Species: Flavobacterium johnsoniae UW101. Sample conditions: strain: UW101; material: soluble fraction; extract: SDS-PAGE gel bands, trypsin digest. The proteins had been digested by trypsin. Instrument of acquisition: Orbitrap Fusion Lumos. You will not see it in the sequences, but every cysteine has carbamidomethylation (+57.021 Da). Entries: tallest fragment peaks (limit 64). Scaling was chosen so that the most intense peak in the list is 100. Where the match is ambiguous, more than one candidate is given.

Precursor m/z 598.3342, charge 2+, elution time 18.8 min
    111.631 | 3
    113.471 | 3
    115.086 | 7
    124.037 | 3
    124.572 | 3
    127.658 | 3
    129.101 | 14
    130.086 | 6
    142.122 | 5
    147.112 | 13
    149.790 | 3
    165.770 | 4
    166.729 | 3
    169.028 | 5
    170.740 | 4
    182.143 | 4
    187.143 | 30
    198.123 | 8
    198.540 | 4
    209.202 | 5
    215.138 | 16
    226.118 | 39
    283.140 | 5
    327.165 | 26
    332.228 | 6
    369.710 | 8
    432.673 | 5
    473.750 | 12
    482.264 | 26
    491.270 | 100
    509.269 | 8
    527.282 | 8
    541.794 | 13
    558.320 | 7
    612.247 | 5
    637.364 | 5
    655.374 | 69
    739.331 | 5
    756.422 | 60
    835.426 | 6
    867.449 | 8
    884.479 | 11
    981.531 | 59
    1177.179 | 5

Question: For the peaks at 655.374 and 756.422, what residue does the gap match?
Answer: Taking the difference yields 101.048, in agreement with threonine (T), residue mass 101.048.

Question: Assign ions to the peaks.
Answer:
m/z 491.270: y_9^2
m/z 655.374: y_6
m/z 756.422: y_7
m/z 981.531: y_9
m/z 226.118: int(PQ)
m/z 187.143: a_2
m/z 327.165: int(TPQ)
m/z 482.264: y_9-H2O^2
m/z 215.138: b_2
m/z 129.101: y_1-H2O
m/z 541.794: y_10^2
m/z 147.112: y_1
m/z 884.479: y_8
m/z 369.710: y_7-H2O^2
m/z 509.269: int(PPEGK)
m/z 198.123: int(PQ-CO)
m/z 867.449: y_8-NH3
m/z 558.320: y_5
m/z 332.228: y_3
m/z 130.086: y_1-NH3
m/z 637.364: y_6-H2O

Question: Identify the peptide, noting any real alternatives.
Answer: {"ITPQTPPEGKK": "firm"}

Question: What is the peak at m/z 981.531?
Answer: The signal at m/z 981.531 corresponds to y_9, namely the last 9 residues (PQTPPEGKK), charge 1+.

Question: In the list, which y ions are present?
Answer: y1, y3, y5, y6, y7, y8, y9 and y10.

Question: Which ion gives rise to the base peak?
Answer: Assignment for m/z 491.270: y_9^2, i.e. the last 9 residues (PQTPPEGKK), charge 2+.

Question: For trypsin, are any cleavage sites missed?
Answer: The enzyme failed to cut after K10, giving a count of 1.